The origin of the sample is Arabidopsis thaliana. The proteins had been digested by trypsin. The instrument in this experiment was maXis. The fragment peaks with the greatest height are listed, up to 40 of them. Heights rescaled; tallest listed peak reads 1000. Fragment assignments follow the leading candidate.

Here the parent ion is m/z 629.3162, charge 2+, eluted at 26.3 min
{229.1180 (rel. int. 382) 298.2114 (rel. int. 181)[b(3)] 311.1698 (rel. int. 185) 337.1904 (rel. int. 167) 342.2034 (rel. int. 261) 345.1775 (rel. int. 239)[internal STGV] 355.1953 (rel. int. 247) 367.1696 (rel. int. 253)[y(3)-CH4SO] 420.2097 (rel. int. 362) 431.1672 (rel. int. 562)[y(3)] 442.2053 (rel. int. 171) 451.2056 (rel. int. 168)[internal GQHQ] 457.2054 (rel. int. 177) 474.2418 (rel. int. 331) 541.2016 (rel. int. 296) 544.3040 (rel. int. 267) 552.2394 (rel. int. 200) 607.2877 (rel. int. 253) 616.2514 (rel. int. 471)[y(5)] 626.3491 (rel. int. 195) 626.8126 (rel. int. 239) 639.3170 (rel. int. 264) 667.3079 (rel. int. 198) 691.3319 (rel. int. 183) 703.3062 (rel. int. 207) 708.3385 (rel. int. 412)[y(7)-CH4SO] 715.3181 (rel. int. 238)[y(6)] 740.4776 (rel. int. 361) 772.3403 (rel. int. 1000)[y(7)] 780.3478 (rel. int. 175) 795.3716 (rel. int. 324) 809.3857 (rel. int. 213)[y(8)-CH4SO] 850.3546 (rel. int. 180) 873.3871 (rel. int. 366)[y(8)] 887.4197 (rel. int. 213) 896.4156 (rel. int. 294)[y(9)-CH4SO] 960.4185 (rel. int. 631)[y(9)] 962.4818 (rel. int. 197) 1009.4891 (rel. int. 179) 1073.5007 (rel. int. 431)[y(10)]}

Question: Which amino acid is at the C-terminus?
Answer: Methionine (M)

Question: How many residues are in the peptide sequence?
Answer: Number of residues: 12.

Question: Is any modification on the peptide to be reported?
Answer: Yes, record oxidation on M12.

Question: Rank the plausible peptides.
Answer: AIISTGVGQHQM(ox)
Confidence: 98%

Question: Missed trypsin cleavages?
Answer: None present.